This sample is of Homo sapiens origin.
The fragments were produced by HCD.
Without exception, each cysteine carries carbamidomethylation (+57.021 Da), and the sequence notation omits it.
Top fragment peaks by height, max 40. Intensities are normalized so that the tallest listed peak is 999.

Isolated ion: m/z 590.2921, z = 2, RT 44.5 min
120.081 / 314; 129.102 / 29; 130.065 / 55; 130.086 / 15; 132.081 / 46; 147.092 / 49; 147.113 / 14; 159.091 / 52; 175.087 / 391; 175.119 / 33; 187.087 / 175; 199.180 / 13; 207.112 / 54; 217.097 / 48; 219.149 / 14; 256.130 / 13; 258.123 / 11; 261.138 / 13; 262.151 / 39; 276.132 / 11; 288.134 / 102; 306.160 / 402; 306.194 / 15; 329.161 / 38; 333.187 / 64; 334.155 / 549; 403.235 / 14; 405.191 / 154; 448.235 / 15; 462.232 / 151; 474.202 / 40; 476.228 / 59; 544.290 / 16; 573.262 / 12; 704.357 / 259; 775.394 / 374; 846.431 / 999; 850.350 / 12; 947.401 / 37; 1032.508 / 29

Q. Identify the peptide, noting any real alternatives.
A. FWAALEEASR (0.99)

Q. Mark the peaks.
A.
120.081  imm. F
159.091  imm. W
175.119  y1
258.123  int WA
262.151  y2
306.160  a2
329.161  int WAA
333.187  y3
334.155  b2
405.191  b3
448.235  a4
462.232  y4
476.228  b4
573.262  y5-18
704.357  y6
775.394  y7
846.431  y8
1032.508  y9

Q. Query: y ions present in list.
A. y1, y2, y3, y4, y6, y7, y8 and y9.